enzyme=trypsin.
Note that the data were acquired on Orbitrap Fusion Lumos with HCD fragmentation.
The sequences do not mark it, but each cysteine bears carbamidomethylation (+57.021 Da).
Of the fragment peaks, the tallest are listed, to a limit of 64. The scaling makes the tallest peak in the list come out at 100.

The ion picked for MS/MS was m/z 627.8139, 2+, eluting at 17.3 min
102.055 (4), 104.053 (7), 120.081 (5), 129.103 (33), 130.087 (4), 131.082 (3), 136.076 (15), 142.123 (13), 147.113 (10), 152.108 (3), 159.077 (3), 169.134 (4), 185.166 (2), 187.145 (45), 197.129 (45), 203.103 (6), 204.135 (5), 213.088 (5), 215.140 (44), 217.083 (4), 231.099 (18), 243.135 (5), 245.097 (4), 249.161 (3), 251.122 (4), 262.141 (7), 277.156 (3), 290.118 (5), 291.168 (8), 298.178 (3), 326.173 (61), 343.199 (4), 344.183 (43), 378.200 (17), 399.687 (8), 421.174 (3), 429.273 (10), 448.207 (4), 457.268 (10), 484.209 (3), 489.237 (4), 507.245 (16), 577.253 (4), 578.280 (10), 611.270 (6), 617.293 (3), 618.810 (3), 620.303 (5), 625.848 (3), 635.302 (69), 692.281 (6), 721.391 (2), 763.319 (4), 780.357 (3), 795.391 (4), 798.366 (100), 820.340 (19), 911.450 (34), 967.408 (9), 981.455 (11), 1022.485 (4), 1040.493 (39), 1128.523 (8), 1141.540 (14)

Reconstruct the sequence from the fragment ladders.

The precursor at m/z 627.8139 with charge 2+ has a neutral mass of 1253.613 Da.

Reading from the C-terminal end, the y series starts at water plus a proton (19.018):
y1 147.113: +128.095 = K
y2 204.135: +57.022 = G
y3 291.168: +87.033 = S
y4 378.200: +87.032 = S
y5 507.245: +129.045 = E
y6 578.280: +71.035 = A
y7 635.302: +57.022 = G
y8 798.366: +163.064 = Y
y9 911.450: +113.084 = L/I
y10 1040.493: +129.043 = E
y11 1141.540: +101.047 = T
Difference between MH+ and the last y ion: 113.08 = L/I

Reading the b ions from the N-terminus, with a proton (1.007) as the start:
b2 215.140: +214.133 = possibly L/I + T
b3 344.183: +129.043 = E
b4 457.268: +113.085 = L/I

Matched to ITEIYGAESSGK, 1253.614 Da calc. Note that the steps do not separate L from I.

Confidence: 0.99
What each peak is: 798.37 is y8, 635.30 is y7, 326.17 is b3-18, 187.15 is a2, 197.13 is b2-18, 215.14 is b2, 344.18 is b3, 1040.49 is y10, 911.45 is y9, 129.10 is y1-18, 231.10 is internal TE, 378.20 is y4, 507.25 is y5, 136.08 is imm. Y, 1141.54 is y11, 578.28 is y6, 429.27 is a4, 147.11 is y1, 457.27 is b4, 399.69 is y8^2, 291.17 is y3, 203.10 is internal TE-28, 243.14 is internal EI, 204.14 is y2, 213.09 is internal TE-18, 1022.49 is y10-18, 102.06 is imm. E, 130.09 is y1-17, 489.24 is y5-18, 217.08 is internal ES, 249.16 is internal IY-28, 780.36 is y8-18, 277.16 is internal IY, 618.81 is p-18^2, 617.29 is y7-18, 421.17 is internal YGAE